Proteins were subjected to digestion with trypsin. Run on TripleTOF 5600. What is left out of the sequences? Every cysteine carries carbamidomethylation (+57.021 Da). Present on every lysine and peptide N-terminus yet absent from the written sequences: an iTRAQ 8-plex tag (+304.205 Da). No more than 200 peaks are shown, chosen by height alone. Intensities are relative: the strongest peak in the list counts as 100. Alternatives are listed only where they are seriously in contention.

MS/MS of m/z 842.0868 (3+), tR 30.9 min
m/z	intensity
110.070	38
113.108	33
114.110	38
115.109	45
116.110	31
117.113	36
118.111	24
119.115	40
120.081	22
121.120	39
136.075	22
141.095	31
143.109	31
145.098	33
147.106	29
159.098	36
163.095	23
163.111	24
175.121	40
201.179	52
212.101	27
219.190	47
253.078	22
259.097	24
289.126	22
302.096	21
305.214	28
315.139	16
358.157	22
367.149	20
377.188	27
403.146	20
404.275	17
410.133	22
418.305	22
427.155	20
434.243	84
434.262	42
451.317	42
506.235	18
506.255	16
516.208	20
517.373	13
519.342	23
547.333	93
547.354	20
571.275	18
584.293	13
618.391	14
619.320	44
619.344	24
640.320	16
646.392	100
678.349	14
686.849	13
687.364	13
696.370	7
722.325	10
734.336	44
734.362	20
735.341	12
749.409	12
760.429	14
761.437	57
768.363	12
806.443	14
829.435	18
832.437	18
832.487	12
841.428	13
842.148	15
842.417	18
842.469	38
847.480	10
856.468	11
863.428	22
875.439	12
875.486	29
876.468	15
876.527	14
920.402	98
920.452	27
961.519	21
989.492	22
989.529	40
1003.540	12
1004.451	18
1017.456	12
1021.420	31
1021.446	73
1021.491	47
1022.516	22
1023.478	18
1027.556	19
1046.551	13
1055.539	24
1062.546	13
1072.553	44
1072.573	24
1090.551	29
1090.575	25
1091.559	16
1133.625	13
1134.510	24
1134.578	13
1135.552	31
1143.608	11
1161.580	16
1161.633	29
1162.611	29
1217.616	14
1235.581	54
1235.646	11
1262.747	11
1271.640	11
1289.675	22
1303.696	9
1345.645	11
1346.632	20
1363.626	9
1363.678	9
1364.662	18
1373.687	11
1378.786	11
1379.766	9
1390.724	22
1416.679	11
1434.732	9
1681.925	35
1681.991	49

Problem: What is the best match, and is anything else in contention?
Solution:
  ELVDNNTAQTLTGEDIEAMR, probability 99%

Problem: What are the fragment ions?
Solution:
y1+	175.12
y4+	506.24
y5+	619.32
y6+	734.36
y8+	920.40
y9+	1021.45
y11+	1235.58
y12+	1363.68
y14++	768.36
b1+	434.26
b2+	547.33
b4+	761.44
b5+	875.49
b6+	989.53
b7+	1090.58
b8+	1161.63
b9+	1289.68
b10+	1390.72
y9-NH3+	1004.45
y12-H2O+	1345.65
y12-NH3+	1346.63
y13-H2O+	1416.68
b7-H2O+	1072.55
b8-H2O+	1143.61
b9-H2O+	1271.64
b10-NH3+	1373.69
a2+	519.34
int. TGED	403.15
whole tag	305.21
reporter ion	113.11
reporter ion	114.11
reporter ion	115.11
reporter ion	116.11
reporter ion	117.11
reporter ion	118.11
reporter ion	119.12
reporter ion	121.12

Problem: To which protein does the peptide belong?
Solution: tRNA (adenine(58)-N(1))-methyltransferase non-catalytic subunit TRM6 (Ahy_B06g079829, A0A444YGB8), residues 112 to 131; the same sequence is also encoded elsewhere (other genes: 1).

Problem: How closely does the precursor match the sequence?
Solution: theoretical_mz=842.0883; error=-1.7 ppm.

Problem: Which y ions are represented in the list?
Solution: y1, y4, y5, y6, y8, y9, y11, y12 and y14.

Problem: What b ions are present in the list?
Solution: b1, b2, b4, b5, b6, b7, b8, b9 and b10.